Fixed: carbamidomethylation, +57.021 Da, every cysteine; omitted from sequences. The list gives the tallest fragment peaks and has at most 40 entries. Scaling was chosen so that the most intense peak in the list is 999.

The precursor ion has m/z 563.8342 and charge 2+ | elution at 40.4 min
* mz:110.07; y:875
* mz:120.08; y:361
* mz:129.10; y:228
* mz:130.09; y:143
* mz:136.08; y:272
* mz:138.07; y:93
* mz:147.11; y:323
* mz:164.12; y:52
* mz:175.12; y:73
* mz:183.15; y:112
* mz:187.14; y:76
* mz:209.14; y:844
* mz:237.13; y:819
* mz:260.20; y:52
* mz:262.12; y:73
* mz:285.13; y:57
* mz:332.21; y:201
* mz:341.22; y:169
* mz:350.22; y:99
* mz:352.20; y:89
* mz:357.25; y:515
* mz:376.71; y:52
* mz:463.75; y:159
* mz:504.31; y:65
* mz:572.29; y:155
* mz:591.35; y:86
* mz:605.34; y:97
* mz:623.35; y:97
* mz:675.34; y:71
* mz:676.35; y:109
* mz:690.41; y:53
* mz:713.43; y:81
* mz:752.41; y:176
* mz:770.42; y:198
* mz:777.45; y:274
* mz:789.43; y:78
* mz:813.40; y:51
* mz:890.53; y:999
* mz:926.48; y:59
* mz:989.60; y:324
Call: HVLSVSFPIK
How sure: 0.99
Mods: none
Formula: C54H87N13O13
Error: -0.7 ppm
Matched intensity: 79%
Backbone bonds with an ion: 9 of 9
Measured neutral mass: 1125.654 Da
Order not fixed by the main ion series: none
Labelled peaks: imm. H at 110.07 | imm. F at 120.08 | y1-18 at 129.10 | y1-17 at 130.09 | y1 at 147.11 | a2 at 209.14 | b2 at 237.13 | y2 at 260.20 | b3-18 at 332.21 | b3 at 350.22 | y3 at 357.25 | b7-18^2 at 376.71 | y4 at 504.31 | y5 at 591.35 | b6-18 at 605.34 | b6 at 623.35 | y6 at 690.41 | b7-18 at 752.41 | b7 at 770.42 | y7 at 777.45 | y8 at 890.53 | y9 at 989.60

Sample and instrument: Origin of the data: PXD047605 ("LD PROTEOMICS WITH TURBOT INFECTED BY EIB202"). The sample is from Scophthalmus maximus. Experimental condition: material: liver lipid droplets; time: 48 hours post-injection; treatment: PBS injection (control). Protease: trypsin. Spectra from Q Exactive HF, fragmentation method HCD.